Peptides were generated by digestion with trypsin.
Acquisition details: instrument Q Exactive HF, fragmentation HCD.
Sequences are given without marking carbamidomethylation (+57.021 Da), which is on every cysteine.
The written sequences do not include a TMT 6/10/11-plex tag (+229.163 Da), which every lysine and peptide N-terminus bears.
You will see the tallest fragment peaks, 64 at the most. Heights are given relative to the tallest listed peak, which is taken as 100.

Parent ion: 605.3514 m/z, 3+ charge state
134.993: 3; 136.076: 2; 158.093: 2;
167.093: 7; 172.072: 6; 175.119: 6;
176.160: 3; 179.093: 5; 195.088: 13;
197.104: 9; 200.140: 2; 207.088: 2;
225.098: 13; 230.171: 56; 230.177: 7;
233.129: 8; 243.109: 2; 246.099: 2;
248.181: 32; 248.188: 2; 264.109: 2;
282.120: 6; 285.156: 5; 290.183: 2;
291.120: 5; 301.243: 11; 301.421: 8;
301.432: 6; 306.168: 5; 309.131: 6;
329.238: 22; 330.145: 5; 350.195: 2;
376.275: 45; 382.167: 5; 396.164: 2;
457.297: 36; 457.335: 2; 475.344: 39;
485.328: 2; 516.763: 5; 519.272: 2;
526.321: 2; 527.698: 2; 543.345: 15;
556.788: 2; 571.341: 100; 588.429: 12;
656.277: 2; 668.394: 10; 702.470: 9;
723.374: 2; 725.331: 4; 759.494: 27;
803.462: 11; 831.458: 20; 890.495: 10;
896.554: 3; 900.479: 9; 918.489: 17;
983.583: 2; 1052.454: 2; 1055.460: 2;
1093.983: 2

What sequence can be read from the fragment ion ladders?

Precursor: m/z 605.3514; charge: 3+; neutral mass: 1813.032 Da.

y ladder as read from the C-terminus, with water plus a proton (19.018) as the base:
y1 376.275: +357.257 = K(+229.16)
y2 475.344: +99.069 = V
y3 588.429: +113.085 = L/I
y4 702.470: +114.041 = N
y5 759.494: +57.024 = G
y6 896.554: +137.060 = H
y7 983.583: +87.029 = S
From the end of the y ladder to the whole peptide (MH+): 830.46 = an unread stretch

The b series is read from the N-terminus and starts from a proton (1.007):
b1 329.238: +328.231 = V with the terminal +229.16
b2 457.297: +128.059 = Q
b3 571.341: +114.044 = N
b4 668.394: +97.053 = P
b5 831.458: +163.064 = Y
b6 918.489: +87.031 = S

Matched peptide: VQNPYSHGNIVK. Calculated mass: 1813.025 Da. Note that the steps do not separate L from I.

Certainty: near certain, 99%
Assigned peaks: 136.076 imm(Y) | 167.093 int(HG-CO) | 172.072 int(GN) | 195.088 int(HG) | 197.104 int(SH-CO) | 207.088 int(SH-H2O) | 225.098 int(SH) | 230.171 whole tag | 243.109 int(QN) | 264.109 int(SHG-H2O) | 282.120 int(SHG) | 285.156 int(GNI) | 301.243 a(1) | 309.131 int(HGN) | 329.238 b(1) | 376.275 y(1) | 396.164 int(SHGN) | 457.297 b(2) | 457.335 y(2)-H2O | 475.344 y(2) | 519.272 b(7)-H2O(2+) | 543.345 a(3) | 556.788 b(8)(2+) | 571.341 b(3) | 588.429 y(3) | 656.277 int(PYSHGN) | 668.394 b(4) | 702.470 y(4) | 759.494 y(5) | 803.462 a(5) | 831.458 b(5) | 890.495 a(6) | 896.554 y(6) | 900.479 b(6)-H2O | 918.489 b(6) | 983.583 y(7)